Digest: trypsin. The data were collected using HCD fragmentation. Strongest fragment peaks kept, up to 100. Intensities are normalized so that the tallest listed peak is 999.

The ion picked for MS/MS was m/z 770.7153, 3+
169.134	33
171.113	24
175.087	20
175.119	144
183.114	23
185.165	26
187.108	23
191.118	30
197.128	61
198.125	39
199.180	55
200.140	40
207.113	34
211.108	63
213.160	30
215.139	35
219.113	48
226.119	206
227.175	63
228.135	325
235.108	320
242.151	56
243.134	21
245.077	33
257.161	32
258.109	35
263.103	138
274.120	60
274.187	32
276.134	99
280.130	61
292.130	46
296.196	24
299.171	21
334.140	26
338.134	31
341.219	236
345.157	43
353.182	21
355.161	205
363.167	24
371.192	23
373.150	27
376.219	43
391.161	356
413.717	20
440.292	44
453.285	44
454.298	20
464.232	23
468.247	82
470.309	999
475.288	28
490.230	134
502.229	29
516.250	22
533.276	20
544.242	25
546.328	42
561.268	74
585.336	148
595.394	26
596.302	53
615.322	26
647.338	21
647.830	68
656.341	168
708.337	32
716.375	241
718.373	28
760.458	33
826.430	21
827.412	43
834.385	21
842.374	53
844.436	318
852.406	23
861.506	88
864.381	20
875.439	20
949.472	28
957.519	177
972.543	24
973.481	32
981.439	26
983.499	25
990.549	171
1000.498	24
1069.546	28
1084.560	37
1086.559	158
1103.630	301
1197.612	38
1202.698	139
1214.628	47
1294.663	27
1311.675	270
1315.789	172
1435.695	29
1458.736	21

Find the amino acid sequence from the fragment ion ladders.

With m/z 770.7153 and charge 3+, the precursor has a neutral mass of 2309.124 Da.

The y ions, taken from the C-terminus, build up from water plus a proton (19.018):
y1 175.119: +156.101 = R
y2 274.187: +99.068 = V
y4 470.309: +196.122 = a gap that could be P + V
y5 585.336: +115.027 = D
y6 716.375: +131.039 = M
y7 844.436: +128.061 = Q
y8 957.519: +113.083 = L/I
y9 1086.559: +129.040 = E
y10 1214.628: +128.069 = Q
y11 1311.675: +97.047 = P
y12 1458.736: +147.061 = F
MH+ minus the last y ion: 851.40 = an unassigned stretch

b fragments, read from the N-terminus, starting with one proton (1.007):
b2 263.103: +262.096 = a gap that could be D + F, or M + M
b3 391.161: +128.058 = Q
b4 490.230: +99.069 = V
b5 561.268: +71.038 = A
b6 708.337: +147.069 = F

From b 708.337, y 1458.736 and the neutral mass: 144.07 = a gap that could be G + S

Result: [gap 262.096]QVAF[gap 144.07]FPQELQMD[gap 196.122]VR, incomplete where a mass is shown. Mass does not tell L from I, so L stands for either.

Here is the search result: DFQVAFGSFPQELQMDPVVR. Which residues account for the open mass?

DF accounts for the 262.096 gap (calc. 262.095).
GS accounts for the 144.07 gap (calc. 144.053).
PV accounts for the 196.122 gap (calc. 196.121).
Total: 2309.115 Da calculated, 2309.124 Da from the precursor.

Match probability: 0.99
Fragment matches:
internal PV-CO: 169.134
internal VA: 171.113
y1: 175.119
internal AF-CO: 191.118
internal PV: 197.128
internal PQ-CO: 198.125
internal QV-CO: 200.140
internal EL-CO: 215.139
internal AF: 219.113
internal PQ: 226.119
internal QV: 228.135
a2: 235.108
internal LQ: 242.151
internal EL: 243.134
y2-NH3: 257.161
internal QE: 258.109
b2: 263.103
internal FGS-H2O: 274.120
y2: 274.187
internal FQ: 276.134
internal FGS: 292.130
internal PVV: 296.196
internal QVA: 299.171
internal QEL-H2O: 353.182
internal PQE: 355.161
a3: 363.167
internal QEL: 371.192
b3-H2O: 373.150
b3: 391.161
y7-H2O^2+: 413.717
y4-NH3: 453.285
internal PQEL: 468.247
y4: 470.309
b4: 490.230
internal FPQE: 502.229
a5: 533.276
b5-NH3: 544.242
b5: 561.268
y5: 585.336
internal PQELQ: 596.302
y11-H2O^2+: 647.338
y11-NH3^2+: 647.830
y11^2+: 656.341
b6: 708.337
y6: 716.375
y7-H2O: 826.430
y7-NH3: 827.412
b8-H2O: 834.385
y7: 844.436
y15^2+: 875.439
y8: 957.519
b9-H2O: 981.439
y9: 1086.559
y10: 1214.628
y11: 1311.675
y12: 1458.736